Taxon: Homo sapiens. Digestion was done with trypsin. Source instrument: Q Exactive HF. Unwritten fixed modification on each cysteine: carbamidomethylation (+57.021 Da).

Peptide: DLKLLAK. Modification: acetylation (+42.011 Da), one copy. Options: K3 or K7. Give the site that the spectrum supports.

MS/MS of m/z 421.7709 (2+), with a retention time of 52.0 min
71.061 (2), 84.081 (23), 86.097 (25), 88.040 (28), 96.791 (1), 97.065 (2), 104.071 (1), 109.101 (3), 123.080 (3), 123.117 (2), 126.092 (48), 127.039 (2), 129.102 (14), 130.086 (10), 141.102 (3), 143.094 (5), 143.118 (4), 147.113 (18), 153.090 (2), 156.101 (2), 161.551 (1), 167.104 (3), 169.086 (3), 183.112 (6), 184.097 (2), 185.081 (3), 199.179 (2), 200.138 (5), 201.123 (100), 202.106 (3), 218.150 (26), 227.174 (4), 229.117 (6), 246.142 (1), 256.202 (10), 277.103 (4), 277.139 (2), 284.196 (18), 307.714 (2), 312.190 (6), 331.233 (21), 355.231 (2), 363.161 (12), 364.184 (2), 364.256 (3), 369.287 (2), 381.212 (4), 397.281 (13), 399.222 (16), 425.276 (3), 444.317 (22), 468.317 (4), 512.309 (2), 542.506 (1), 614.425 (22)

The evidence from y2 at 218.150, y3 at 331.233 and y4 at 444.317 fits K3 and not K7. It is on K3, making the peptide DLK[+42.0106]LLAK.

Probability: 0.99
Ions assigned:
84.081  imm(K-NH3)
86.097  imm(L/I)
88.040  a1
126.092  imm(K(ac)-NH3)
129.102  y1-H2O
130.086  y1-NH3
143.118  imm(K(ac))
147.113  y1
199.179  int. LL-CO
200.138  y2-H2O
201.123  a2
218.150  y2
227.174  int. LL
229.117  b2
256.202  int. LK[+42.0106]-CO
284.196  int. LK[+42.0106]
307.714  y5++
331.233  y3
364.256  y6++
381.212  b3-H2O
397.281  int. LK[+42.0106]L
399.222  b3
444.317  y4
468.317  int. K[+42.0106]LLA
512.309  b4
614.425  y5